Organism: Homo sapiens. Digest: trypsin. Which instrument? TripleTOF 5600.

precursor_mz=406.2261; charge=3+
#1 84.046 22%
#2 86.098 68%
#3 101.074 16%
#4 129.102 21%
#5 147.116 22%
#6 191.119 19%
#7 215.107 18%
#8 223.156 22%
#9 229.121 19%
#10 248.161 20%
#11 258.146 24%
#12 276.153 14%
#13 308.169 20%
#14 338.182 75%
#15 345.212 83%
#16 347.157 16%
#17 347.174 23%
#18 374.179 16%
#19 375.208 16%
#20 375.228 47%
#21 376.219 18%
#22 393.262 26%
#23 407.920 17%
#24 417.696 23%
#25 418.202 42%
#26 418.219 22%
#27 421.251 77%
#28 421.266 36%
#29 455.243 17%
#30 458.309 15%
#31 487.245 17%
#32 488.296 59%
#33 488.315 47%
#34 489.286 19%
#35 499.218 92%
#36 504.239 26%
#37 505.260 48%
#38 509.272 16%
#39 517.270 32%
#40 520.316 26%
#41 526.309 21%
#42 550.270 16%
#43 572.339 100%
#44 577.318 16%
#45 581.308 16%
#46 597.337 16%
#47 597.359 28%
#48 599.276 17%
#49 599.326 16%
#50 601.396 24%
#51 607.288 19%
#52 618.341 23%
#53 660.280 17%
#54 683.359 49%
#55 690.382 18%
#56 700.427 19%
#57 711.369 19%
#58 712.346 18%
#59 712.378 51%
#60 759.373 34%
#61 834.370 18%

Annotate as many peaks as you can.
y2 +TK = 248.161 | y3 +P = 345.212 | y5 +NL = 572.339 | b3 +AFQ = 347.174 | b4 +A = 418.202 | b5 +V = 517.270 | b7 +QN = 759.373 | y1-H2O = 129.102 | y6-NH3 = 683.359 | a2 = 191.119 | imm. L/I = 86.098

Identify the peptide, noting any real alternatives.
AFQAVQNLPTK
Reliability: 99%

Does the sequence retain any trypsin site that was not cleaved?
Missed cleavages: none.

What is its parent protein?
Rho GTPase-activating protein 18 (ARHGAP18, Q8N392), residues 422 to 432.